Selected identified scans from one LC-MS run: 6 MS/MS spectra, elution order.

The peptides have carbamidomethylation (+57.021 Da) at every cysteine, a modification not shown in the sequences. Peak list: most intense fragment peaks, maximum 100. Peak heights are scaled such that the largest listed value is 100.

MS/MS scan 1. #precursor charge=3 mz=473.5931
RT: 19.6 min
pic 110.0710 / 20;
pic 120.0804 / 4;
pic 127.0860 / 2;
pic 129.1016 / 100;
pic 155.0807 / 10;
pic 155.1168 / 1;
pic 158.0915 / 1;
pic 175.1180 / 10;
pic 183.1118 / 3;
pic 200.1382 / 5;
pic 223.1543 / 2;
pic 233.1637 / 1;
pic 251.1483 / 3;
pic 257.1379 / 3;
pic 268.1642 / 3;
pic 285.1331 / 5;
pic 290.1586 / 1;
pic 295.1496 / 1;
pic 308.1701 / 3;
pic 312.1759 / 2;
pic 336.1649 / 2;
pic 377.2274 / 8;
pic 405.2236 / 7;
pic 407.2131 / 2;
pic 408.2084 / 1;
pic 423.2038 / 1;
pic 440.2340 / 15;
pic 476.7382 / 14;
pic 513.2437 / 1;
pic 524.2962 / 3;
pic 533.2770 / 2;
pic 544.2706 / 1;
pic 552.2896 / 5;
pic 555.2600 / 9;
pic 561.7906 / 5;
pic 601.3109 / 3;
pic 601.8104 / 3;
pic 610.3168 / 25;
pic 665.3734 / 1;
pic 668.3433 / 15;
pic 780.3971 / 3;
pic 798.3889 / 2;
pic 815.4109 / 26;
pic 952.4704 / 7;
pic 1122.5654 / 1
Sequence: AKPGLHFIDQHR 98%
Matched intensity: 65%
Interpreted peaks: 175.1180 (y1); 312.1759 (y2); 440.2340 (y3); 555.2600 (y4); 668.3433 (y5); 815.4109 (y6); 408.2084 (y6^2); 952.4704 (y7); 476.7382 (y7^2); 533.2770 (y8^2); 1122.5654 (y9); 561.7906 (y9^2); 610.3168 (y10^2); 407.2131 (y10^3); 200.1382 (b2); 158.0915 (y1-NH3); 295.1496 (y2-NH3); 423.2038 (y3-NH3); 798.3889 (y6-NH3); 601.3109 (y10-H2O^2); 183.1118 (b2-NH3); 127.0860 (PG-CO internal); 155.0807 (PG internal); 223.1543 (LH-CO internal); 251.1483 (LH internal); 257.1379 (HF-CO internal); 268.1642 (PGL internal); 285.1331 (HF internal); 308.1701 (GLH internal); 405.2236 (PGLH internal); 513.2437 (HFID internal); 552.2896 (PGLHF internal); 665.3734 (PGLHFI internal); 110.0710 (imm H); 120.0804 (imm F); 601.8104 (y10-H2O^2 M+1)

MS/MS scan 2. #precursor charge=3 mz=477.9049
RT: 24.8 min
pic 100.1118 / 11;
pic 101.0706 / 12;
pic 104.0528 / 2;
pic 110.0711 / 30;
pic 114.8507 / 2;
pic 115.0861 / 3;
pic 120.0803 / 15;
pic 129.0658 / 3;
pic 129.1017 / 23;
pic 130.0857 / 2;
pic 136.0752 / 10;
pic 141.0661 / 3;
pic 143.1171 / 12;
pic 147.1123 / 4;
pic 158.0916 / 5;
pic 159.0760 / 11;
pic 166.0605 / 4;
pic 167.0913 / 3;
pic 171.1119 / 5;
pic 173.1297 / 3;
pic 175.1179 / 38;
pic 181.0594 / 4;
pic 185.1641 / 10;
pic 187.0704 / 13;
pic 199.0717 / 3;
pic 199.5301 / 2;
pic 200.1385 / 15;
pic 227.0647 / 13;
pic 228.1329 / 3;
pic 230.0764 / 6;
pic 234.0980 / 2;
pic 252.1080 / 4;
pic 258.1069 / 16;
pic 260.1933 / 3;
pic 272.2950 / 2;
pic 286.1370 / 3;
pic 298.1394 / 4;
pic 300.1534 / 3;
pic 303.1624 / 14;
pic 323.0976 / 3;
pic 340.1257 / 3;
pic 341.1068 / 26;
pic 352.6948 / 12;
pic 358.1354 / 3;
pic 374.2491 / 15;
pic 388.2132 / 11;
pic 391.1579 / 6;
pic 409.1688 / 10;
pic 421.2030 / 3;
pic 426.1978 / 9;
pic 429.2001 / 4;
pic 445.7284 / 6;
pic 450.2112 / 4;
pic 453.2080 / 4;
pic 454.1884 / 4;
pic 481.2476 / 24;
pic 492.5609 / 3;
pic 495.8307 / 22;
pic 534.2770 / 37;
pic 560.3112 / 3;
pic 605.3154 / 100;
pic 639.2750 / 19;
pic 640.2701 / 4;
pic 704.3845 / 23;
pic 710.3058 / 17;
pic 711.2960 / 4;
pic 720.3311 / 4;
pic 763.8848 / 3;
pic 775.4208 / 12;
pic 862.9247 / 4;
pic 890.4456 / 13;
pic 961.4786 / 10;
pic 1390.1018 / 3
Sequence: QDNIADAVACAKR 99%
Matched intensity: 68%
Interpreted peaks: 175.1179 (y1); 374.2491 (y3); 534.2770 (y4); 605.3154 (y5); 303.1624 (y5^2); 704.3845 (y6); 352.6948 (y6^2); 775.4208 (y7); 388.2132 (y7^2); 890.4456 (y8); 445.7284 (y8^2); 961.4786 (y9); 481.2476 (y9^2); 358.1354 (b3); 158.0916 (y1-NH3); 227.0647 (b2-NH3); 340.1257 (b3-H2O); 341.1068 (b3-NH3); 453.2080 (b4-H2O); 454.1884 (b4-NH3); 639.2750 (b6-H2O); 710.3058 (b7-H2O); 711.2960 (b7-NH3); 101.0706 (a1); 143.1171 (AV-CO internal); 159.0760 (AD-CO internal); 171.1119 (AV internal); 187.0704 (AD internal); 200.1385 (AK internal); 228.1329 (NI internal); 230.0764 (DN internal); 258.1069 (ADA internal); 286.1370 (DAV internal); 300.1534 (IAD internal)

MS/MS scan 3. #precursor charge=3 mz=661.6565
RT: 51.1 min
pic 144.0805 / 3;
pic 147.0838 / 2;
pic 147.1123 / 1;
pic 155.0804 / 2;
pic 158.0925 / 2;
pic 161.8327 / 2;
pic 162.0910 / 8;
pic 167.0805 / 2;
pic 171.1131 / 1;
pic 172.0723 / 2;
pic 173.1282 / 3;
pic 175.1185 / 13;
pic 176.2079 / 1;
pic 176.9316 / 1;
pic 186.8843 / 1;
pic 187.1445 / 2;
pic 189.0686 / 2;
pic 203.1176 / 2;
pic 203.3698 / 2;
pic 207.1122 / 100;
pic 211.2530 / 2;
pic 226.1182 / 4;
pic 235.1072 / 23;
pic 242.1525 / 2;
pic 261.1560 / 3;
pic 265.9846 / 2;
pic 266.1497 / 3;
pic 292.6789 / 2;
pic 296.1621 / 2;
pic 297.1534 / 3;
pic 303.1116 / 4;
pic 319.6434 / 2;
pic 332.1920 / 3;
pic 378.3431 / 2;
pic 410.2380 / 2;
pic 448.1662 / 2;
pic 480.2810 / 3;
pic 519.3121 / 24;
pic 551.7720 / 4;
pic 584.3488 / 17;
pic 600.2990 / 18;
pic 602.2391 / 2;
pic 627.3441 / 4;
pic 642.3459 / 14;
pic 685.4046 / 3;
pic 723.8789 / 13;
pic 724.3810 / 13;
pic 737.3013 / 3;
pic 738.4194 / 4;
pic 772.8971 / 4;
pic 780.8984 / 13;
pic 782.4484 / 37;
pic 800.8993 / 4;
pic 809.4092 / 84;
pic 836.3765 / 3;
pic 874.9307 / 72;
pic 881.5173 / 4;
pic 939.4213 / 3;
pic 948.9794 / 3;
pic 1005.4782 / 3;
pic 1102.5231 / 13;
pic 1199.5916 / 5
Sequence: SFMGNYMDRVPTPQAIR 99%
Matched intensity: 78%
Interpreted peaks: 175.1185 (y1); 584.3488 (y5); 292.6789 (y5^2); 782.4484 (y7); 881.5173 (y8); 519.3121 (y9^2); 642.3459 (y11^2); 723.8789 (y12^2); 780.8984 (y13^2); 809.4092 (y14^2); 874.9307 (y15^2); 235.1072 (b2); 158.0925 (y1-NH3); 800.8993 (y14-NH3^2); 207.1122 (a2); 172.0723 (GN internal); 189.0686 (MG internal); 226.1182 (PQ internal); 296.1621 (PTP internal); 297.1534 (PQA internal); 303.1116 (MGN internal); 410.2380 (PQAI internal); 724.3810 (y12^2 M+1)

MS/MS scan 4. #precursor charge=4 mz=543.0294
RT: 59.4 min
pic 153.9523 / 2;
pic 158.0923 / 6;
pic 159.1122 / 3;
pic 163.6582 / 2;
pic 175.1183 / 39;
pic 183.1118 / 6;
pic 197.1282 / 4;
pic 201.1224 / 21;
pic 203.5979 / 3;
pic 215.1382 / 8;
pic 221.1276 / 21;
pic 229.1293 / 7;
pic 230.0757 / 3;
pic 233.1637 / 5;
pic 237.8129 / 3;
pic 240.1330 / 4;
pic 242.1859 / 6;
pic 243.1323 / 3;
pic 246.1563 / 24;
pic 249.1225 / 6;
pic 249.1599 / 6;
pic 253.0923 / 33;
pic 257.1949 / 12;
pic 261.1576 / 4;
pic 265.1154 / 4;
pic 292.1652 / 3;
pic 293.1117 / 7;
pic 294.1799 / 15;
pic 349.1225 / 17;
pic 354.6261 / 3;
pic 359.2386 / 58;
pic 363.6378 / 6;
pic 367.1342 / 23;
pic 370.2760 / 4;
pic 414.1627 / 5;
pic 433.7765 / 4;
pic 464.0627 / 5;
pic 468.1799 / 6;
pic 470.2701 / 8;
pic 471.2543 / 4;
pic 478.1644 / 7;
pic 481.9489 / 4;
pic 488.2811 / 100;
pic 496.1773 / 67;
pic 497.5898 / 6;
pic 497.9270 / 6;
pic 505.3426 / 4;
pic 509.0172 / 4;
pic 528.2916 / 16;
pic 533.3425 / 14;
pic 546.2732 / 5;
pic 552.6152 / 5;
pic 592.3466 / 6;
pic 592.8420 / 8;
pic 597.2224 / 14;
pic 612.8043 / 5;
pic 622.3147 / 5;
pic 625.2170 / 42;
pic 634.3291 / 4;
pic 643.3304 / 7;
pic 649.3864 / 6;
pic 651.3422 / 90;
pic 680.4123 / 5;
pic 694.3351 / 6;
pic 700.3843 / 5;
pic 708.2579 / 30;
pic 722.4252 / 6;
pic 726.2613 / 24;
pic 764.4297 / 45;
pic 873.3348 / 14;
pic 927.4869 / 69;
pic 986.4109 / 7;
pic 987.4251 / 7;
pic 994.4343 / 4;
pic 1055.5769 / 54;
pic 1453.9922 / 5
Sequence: HDNEETFLKKYLYEIAR 99%
Matched intensity: 85%
Interpreted peaks: 175.1183 (y1); 246.1563 (y2); 359.2386 (y3); 488.2811 (y4); 651.3422 (y5); 764.4297 (y6); 927.4869 (y7); 1055.5769 (y8); 528.2916 (y8^2); 592.3466 (y9^2); 722.4252 (y11^2); 481.9489 (y11^3); 253.0923 (b2); 367.1342 (b3); 496.1773 (b4); 625.2170 (b5); 726.2613 (b6); 363.6378 (b6^2); 873.3348 (b7); 986.4109 (b8); 158.0923 (y1-NH3); 229.1293 (y2-NH3); 470.2701 (y4-H2O); 471.2543 (y4-NH3); 634.3291 (y5-NH3); 349.1225 (b3-H2O); 478.1644 (b4-H2O); 708.2579 (b6-H2O); 354.6261 (b6-H2O^2); 612.8043 (b10-H2O^2); 694.3351 (b11-H2O^2); 468.1799 (a4); 597.2224 (a5); 215.1382 (EI-CO internal); 221.1276 (TF-CO internal); 230.0757 (DN internal); 233.1637 (FL-CO internal); 242.1859 (LK internal); 243.1323 (EI internal); 249.1225 (TF internal); 257.1949 (KK internal); 261.1576 (FL internal); 265.1154 (YE-CO internal); 292.1652 (KY internal); 293.1117 (YE internal); 533.3425 (LKKY internal)

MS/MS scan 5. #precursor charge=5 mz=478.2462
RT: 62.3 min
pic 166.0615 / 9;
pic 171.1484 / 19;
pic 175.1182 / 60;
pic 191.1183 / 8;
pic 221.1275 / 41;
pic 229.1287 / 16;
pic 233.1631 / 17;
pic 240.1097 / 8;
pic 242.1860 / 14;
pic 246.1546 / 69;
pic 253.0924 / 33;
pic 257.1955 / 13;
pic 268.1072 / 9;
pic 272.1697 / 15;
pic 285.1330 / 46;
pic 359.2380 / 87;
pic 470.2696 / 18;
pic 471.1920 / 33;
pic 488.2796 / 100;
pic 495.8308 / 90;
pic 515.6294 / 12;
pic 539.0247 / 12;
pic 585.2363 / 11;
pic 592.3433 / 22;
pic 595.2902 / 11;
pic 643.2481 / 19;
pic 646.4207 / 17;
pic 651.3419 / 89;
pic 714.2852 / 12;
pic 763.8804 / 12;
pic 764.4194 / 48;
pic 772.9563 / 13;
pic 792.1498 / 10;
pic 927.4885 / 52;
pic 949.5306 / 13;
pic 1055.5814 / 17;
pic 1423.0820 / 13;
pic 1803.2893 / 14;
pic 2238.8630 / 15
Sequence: AFHDNEETFLKKYLYEIAR 99%
Matched intensity: 68%
Interpreted peaks: 175.1182 (y1); 246.1546 (y2); 359.2380 (y3); 488.2796 (y4); 651.3419 (y5); 764.4194 (y6); 927.4885 (y7); 1055.5814 (y8); 592.3433 (y9^2); 515.6294 (y12^3); 471.1920 (b4); 585.2363 (b5); 714.2852 (b6); 229.1287 (y2-NH3); 470.2696 (y4-H2O); 191.1183 (a2); 242.1860 (LK internal); 253.0924 (HD internal); 257.1955 (KK internal); 285.1330 (FH internal)

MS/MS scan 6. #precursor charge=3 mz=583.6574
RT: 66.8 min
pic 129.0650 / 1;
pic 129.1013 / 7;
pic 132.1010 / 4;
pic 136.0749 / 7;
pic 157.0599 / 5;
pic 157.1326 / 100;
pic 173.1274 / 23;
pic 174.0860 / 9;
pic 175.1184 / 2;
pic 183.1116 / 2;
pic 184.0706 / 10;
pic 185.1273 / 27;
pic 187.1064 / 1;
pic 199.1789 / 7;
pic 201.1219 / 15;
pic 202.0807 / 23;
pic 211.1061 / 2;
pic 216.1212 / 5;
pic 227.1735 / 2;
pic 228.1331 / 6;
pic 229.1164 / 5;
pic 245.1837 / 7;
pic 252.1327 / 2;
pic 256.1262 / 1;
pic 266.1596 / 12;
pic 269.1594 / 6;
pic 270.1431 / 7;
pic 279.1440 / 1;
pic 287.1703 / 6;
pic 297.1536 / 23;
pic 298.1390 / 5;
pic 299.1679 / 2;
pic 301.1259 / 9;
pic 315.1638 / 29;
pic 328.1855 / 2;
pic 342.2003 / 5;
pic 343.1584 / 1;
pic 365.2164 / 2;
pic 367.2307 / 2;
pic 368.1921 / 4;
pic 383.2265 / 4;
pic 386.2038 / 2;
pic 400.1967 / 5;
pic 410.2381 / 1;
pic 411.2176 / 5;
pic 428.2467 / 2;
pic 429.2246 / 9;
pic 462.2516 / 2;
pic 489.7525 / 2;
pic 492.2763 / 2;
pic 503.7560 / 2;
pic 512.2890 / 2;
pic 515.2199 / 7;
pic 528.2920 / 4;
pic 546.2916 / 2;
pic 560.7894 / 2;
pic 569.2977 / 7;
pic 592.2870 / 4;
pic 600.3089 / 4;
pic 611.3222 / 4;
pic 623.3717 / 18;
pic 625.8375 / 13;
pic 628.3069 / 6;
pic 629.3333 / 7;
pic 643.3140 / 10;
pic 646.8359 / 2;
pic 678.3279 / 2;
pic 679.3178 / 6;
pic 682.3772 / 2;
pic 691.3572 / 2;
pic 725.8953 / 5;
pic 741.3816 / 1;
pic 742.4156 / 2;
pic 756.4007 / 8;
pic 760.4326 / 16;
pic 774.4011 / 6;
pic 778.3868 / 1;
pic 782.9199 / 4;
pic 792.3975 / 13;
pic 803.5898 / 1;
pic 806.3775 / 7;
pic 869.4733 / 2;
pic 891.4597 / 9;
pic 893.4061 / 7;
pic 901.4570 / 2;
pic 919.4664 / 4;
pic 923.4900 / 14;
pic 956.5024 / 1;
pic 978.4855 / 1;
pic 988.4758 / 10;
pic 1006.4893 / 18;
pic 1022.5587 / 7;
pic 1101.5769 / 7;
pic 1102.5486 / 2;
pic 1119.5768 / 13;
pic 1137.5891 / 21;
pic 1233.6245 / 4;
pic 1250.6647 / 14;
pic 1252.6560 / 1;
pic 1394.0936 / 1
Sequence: ALNSIIDVYHKYSLI 99%
Matched intensity: 70%
Interpreted peaks: 132.1010 (y1); 245.1837 (y2); 623.3717 (y5); 760.4326 (y6); 923.4900 (y7); 462.2516 (y7^2); 1022.5587 (y8); 1137.5891 (y9); 569.2977 (y9^2); 1250.6647 (y10); 625.8375 (y10^2); 682.3772 (y11^2); 725.8953 (y12^2); 782.9199 (y13^2); 185.1273 (b2); 299.1679 (b3); 386.2038 (b4); 227.1735 (y2-H2O); 742.4156 (y6-H2O); 1119.5768 (y9-H2O); 560.7894 (y9-NH3^2); 1233.6245 (y10-NH3); 774.4011 (y13-NH3^2); 368.1921 (b4-H2O); 157.1326 (a2); 173.1274 (SI-CO internal); 174.0860 (NS-CO internal); 183.1116 (SI-H2O internal); 184.0706 (NS-H2O internal); 201.1219 (SI internal); 202.0807 (NS internal); 228.1331 (LN internal); 229.1164 (ID internal); 266.1596 (HK internal); 297.1536 (LNS-H2O internal); 301.1259 (YH internal); 315.1638 (LNS internal); 328.1855 (IDV internal); 342.2003 (IID internal); 400.1967 (VYH internal); 428.2467 (LNSI internal); 429.2246 (YHK internal); 492.2763 (KYSL internal); 515.2199 (DVYH internal); 528.2920 (VYHK internal); 592.2870 (YHKY internal); 136.0749 (imm Y)

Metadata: Material from Homo sapiens was analysed. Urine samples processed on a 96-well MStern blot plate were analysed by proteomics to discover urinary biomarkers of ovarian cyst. Dissociation method: HCD.